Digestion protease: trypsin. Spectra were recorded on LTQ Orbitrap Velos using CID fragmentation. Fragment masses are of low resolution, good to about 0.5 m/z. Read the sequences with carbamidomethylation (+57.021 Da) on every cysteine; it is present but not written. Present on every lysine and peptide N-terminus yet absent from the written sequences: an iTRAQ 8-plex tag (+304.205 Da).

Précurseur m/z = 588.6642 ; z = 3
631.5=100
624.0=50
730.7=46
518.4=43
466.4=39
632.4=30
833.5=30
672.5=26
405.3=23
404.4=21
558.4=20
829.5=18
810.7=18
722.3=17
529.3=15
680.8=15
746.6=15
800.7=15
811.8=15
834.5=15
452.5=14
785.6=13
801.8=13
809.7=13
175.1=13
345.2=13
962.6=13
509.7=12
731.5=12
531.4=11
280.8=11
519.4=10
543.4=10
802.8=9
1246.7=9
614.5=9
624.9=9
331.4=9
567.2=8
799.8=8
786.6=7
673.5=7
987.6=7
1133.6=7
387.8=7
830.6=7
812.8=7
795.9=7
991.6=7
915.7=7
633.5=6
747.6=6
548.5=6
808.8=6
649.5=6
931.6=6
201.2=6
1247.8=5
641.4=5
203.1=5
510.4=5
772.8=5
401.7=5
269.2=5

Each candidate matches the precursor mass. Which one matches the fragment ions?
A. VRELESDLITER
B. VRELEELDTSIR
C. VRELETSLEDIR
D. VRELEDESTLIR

A
In terms of matched b and y ions, the counts are 23 for A, 12 for B, 12 for C and 14 for D.

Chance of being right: 0.99
Ions assigned:
| m/z | ion |
|---|---|
| 631.5 | y5 |
| 624.0 | b8++ |
| 730.7 | b10++ |
| 518.4 | y4 |
| 466.4 | b5++ |
| 632.4 | y5 iso1 |
| 833.5 | y7 |
| 405.3 | y3 |
| 404.4 | b1 |
| 558.4 | b7-H2O++ |
| 680.8 | b9++ or y11++ |
| 746.6 | y6 |
| 834.5 | y7 iso1 |
| 785.6 | b4-NH3 |
| 175.1 | y1 |
| 345.2 | b3++ |
| 962.6 | y8 |
| 509.7 | b6++ |
| 280.8 | b2++ |
| 519.4 | y4 iso1 |
| 543.4 | b2-NH3 |
| 1246.7 | b8 |
| 614.5 | y5-NH3 |
| 567.2 | b7++ |
| 1133.6 | b7 |
| 747.6 | y6 iso1 |
| 931.6 | b5 |
| 1247.8 | b8 iso1 |